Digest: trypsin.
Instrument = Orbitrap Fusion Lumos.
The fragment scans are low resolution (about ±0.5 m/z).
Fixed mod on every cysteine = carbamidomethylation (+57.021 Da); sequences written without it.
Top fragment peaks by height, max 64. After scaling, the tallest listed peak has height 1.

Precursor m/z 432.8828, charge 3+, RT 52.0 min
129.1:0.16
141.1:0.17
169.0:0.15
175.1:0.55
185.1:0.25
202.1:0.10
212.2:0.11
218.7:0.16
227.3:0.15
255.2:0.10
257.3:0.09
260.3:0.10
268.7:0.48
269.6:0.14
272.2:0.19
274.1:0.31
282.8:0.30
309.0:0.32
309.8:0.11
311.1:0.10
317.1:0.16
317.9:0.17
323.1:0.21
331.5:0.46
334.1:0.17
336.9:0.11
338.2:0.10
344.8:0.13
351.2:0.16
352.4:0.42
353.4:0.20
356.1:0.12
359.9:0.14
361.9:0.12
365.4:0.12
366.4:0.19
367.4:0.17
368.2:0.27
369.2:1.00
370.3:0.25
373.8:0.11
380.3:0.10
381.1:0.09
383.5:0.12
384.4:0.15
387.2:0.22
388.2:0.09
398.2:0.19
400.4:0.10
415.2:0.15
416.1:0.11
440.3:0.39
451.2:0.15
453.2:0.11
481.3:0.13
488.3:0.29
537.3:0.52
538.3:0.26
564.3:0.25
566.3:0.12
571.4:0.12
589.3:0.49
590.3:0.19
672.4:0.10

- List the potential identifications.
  {"KRT(ph)LT(ph)PAPPR": "99%"}

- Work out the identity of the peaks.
  y1 at 175.1 | y2-17 at 255.2 | y2 at 272.2 | y6^2 at 359.9 | b3-98 at 368.2 | y3 at 369.2 | y3 13C at 370.3 | precursor-98^3 at 400.4 | y4 at 440.3 | b4-98 at 481.3 | y5 at 537.3

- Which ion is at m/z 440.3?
  m/z 440.3 represents y4, namely the last 4 residues (APPR), charge 1+.